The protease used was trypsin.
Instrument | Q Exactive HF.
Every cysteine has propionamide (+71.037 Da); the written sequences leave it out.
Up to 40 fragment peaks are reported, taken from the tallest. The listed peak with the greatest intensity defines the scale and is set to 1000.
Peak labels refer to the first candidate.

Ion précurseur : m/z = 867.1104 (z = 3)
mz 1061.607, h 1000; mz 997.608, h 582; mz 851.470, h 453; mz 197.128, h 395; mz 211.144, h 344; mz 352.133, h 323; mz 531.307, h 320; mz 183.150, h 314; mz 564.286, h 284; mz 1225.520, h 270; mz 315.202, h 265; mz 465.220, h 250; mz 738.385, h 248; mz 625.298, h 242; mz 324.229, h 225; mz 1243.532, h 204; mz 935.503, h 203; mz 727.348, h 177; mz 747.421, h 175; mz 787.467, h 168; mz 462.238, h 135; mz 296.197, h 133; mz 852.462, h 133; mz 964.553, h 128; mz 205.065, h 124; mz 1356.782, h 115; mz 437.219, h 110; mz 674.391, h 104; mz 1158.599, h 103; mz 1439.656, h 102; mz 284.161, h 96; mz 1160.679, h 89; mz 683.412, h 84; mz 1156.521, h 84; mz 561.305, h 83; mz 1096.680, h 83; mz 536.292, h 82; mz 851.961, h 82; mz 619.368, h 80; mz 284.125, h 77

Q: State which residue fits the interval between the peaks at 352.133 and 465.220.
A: The residue mass of leucine or isoleucine (L/I) is 113.084, which matches the gap of 113.087.

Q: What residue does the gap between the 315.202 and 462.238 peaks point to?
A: Difference 147.036, in line with methionine (M) with oxidation (residue mass 147.035).

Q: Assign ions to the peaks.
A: 315.202 y3 +PAK, 462.238 y4 +M[Oxidation], 625.298 y5 +Y, 738.385 y6 +L, 851.470 y7 +L, 964.553 y8 +L, 1061.607 y9 +P, 531.307 y9 2+, 1160.679 y10 +V, 205.065 b2 +M[Oxidation]G, 352.133 b3 +F, 465.220 b4 +I, 564.286 b5 +V, 727.348 b6 +Y, 1243.532 b11, 1439.656 b13 +PV, 561.305 y5-CH4SO, 674.391 y6-CH4SO, 787.467 y7-CH4SO, 997.608 y9-CH4SO, 1096.680 y10-CH4SO, 1225.520 b11-H2O, 437.219 a4, 536.292 a5, 183.150 int(PL-CO), 197.128 int(PV), 211.144 int(PL), 284.161 int(SPV), 296.197 int(PVV), 324.229 int(PLL)

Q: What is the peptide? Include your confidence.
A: M[Oxidation]GFIVYGNEESPVVPLLLYM[Oxidation]PAK
Match probability: 99%